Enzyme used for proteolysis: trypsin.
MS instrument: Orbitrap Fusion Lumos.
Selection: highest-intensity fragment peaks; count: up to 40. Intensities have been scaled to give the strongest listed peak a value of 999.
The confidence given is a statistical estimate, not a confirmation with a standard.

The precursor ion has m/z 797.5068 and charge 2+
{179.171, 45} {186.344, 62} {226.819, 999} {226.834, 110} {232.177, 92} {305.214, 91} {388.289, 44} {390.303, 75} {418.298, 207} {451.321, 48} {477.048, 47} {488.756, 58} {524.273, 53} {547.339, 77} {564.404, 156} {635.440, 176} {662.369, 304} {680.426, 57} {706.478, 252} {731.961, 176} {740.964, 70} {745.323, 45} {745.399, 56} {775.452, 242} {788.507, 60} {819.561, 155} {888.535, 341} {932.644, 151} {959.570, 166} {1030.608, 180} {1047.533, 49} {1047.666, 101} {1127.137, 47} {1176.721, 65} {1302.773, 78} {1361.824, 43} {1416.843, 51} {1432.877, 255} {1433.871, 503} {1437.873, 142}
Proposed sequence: [TMTpro]-LEDLLAAK[TMTpro]L, 0.99
Mods: a TMTpro tag on the N-terminus and a TMTpro tag on K8; Calculated monoisotopic mass: 1592.9998 Da; Error: -0.5 ppm; Bonds covered: 8 of 8; Neutral mass: 1592.999 Da
Ions assigned:
- y2, 564.404
- y3, 635.440
- y4, 706.478
- y5, 819.561
- y6, 932.644
- y7, 1047.666
- y8, 1176.721
- b1, 418.298
- b2, 547.339
- b3, 662.369
- b4, 775.452
- b5, 888.535
- b6, 959.570
- b7, 1030.608
- b8++, 731.961
- a1, 390.303
- parent-H2O++, 788.507
- intact tag, 305.214